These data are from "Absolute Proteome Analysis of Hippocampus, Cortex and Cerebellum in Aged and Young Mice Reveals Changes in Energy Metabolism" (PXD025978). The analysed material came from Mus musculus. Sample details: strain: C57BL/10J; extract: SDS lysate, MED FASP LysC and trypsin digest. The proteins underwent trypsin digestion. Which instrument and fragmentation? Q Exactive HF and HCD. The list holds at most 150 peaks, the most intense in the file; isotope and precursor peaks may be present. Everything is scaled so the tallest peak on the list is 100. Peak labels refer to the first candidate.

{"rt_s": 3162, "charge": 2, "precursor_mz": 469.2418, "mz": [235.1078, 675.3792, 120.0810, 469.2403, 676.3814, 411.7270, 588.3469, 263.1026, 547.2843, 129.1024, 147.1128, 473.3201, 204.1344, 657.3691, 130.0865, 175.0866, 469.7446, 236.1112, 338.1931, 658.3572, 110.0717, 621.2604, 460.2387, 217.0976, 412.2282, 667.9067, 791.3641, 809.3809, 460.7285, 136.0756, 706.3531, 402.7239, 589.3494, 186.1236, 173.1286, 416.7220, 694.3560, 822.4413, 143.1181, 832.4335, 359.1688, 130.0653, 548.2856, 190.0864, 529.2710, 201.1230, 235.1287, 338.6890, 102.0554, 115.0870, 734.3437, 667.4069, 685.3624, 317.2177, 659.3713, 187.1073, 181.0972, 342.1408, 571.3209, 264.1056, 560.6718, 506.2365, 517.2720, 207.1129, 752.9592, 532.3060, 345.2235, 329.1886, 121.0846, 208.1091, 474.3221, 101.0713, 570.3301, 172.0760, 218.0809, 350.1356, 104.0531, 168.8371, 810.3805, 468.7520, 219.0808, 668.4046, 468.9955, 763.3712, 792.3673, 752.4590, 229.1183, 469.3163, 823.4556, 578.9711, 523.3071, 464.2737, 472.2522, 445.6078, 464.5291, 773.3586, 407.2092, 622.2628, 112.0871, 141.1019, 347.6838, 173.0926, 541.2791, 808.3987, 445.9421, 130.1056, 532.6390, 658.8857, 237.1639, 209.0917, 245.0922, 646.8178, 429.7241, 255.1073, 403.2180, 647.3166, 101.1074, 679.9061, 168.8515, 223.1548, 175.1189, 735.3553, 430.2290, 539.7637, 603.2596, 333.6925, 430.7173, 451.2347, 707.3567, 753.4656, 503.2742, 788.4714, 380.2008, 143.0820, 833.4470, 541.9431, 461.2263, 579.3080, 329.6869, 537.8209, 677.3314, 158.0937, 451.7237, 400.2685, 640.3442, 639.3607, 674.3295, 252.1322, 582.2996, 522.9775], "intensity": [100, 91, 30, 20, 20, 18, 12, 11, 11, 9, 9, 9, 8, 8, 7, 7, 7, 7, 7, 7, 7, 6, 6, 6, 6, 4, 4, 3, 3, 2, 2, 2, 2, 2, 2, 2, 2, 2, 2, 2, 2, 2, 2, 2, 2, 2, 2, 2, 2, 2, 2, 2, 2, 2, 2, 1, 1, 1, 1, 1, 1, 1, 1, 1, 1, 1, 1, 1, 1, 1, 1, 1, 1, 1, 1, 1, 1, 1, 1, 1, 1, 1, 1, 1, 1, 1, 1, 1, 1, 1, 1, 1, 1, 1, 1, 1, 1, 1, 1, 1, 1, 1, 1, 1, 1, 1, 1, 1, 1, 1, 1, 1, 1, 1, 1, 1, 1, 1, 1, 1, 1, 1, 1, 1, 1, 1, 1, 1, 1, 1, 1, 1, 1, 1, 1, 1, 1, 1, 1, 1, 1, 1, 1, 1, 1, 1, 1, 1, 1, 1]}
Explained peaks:
  101.1074 K immonium
  112.0871 R-NH3 immonium
  120.0810 F immonium
  121.0846 F immonium M+1
  129.1024 y1-H2O
  130.0865 y1-NH3
  130.1056 y1-H2O M+1
  147.1128 y1
  186.1236 y2-H2O
  187.1073 y2-NH3
  204.1344 y2
  235.1078 a2
  236.1112 a2 M+1
  237.1639 y4^2+
  245.0922 b2-H2O
  263.1026 b2
  264.1056 b2 M+1
  317.2177 y3
  329.1886 y6-H2O^2+
  329.6869 y6-H2O^2+ M+1
  338.1931 y6^2+
  350.1356 b3
  359.1688 int. SDR
  402.7239 y7-H2O^2+
  403.2180 y7-NH3^2+
  411.7270 y7^2+
  412.2282 y7^2+ M+1
  460.2387 precursor-H2O^2+
  460.7285 precursor-NH3^2+
  461.2263 precursor-NH3^2+ M+1
  469.2403 precursor^2+
  469.7446 precursor^2+ M+1
  472.2522 int. SDRI
  473.3201 y4
  474.3221 y4 M+1
  506.2365 int. FSDR
  570.3301 y5-H2O
  571.3209 y5-NH3
  588.3469 y5
  589.3494 y5 M+1
  621.2604 b5
  622.2628 b5 M+1
  657.3691 y6-H2O
  658.3572 y6-NH3
  675.3792 y6
  676.3814 y6 M+1
  706.3531 a6
  707.3567 a6 M+1
  734.3437 b6
  763.3712 a7
  773.3586 b7-H2O
  791.3641 b7
  792.3673 b7 M+1
  822.4413 y7
Proposed peptides:
1) DFSDRIGK, probability 0.99
Mods: none | Elemental formula: C40H64N12O14 | Matched intensity: 79% | Bonds covered: 7 of 7 | Source protein: Dynactin subunit 2 (Dctn2, Q99KJ8) | Precursor neutral mass: 936.469 Da | Peptide ends: one end was not made by the enzyme | Stretches of unproven order: none